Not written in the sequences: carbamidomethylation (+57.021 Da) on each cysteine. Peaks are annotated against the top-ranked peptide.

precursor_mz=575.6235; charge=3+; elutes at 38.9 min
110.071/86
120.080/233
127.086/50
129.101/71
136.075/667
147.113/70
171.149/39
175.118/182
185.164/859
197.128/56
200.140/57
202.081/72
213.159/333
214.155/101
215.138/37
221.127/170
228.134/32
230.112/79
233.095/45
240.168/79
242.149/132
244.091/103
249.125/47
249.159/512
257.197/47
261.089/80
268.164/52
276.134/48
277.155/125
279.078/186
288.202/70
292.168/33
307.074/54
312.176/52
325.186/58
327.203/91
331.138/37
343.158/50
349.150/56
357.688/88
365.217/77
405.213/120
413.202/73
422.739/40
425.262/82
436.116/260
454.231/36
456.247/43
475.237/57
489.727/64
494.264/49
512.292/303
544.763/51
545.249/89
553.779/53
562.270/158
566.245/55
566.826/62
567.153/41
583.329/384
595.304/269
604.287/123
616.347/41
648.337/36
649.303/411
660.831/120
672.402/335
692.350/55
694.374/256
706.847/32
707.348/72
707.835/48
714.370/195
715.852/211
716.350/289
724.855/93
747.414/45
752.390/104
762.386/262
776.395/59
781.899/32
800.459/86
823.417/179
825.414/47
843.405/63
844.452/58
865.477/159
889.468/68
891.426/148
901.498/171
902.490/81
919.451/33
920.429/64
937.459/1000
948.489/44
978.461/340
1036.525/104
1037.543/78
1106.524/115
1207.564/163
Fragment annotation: 110.071: H immonium; 136.075: Y immonium; 175.118: y1; 249.159: a2; 277.155: b2; 312.176: y2; 405.213: b3; 475.237: y3; 489.727: y8²⁺; 544.763: y9-H2O²⁺; 545.249: y4-NH3; 562.270: y4; 604.287: y10²⁺; 649.303: y5; 660.831: y11²⁺; 715.852: y12-H2O²⁺; 716.350: y12-NH3²⁺; 724.855: y12²⁺; 747.414: b6; 762.386: y6; 891.426: y7; 978.461: y8; 1106.524: y9; 1207.564: y10
Best candidate: YLQLTQSELSSYHR, very high
Elemental formula: C76H117N21O25; Protein's organism: Homo sapiens; Observed mass: 1723.849 Da

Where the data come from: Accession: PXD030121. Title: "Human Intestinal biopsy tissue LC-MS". Organism(s): Homo sapiens. Proteomic analysis of colon biopsy tissue from ulcerative colitis patients, comparing responders and non-responders to infliximab, and severe versus mild disease without infliximab history. The aim is to identify candidate drug targets and predictors of non-response to infliximab. Sample conditions: material: colon biopsy tissue; clinical group: severe ulcerative colitis; treatment: none (no infliximab history). Enzyme: trypsin. Instrument: Orbitrap Exploris 480, HCD.